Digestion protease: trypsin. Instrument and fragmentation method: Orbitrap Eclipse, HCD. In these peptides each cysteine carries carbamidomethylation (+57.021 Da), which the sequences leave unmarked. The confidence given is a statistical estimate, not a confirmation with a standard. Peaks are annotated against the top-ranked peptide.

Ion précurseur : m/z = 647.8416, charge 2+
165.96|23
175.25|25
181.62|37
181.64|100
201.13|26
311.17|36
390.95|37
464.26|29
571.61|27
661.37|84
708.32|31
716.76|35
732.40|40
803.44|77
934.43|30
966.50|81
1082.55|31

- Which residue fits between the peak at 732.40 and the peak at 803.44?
  The two peaks differ by 71.04; this matches alanine (A), residue mass 71.04.

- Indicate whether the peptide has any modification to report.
  No modification to report.

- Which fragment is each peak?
  661.37: y5+
732.40: y6+ +A
803.44: y7+ +A
966.50: y8+ +Y
201.13: b2+ +VT
311.17: b3-H2O+

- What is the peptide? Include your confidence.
  VTQYAAPLFER (almost certain)

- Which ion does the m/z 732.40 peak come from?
  The signal at m/z 732.40 is annotated y6+: the last 6 residues (APLFER), charge 1+.

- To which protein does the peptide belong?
  Fatty acid elongase 2 (ELO2, P25358), residues 5 to 15.

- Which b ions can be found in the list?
  b2.

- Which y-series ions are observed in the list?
  y5, y6, y7 and y8.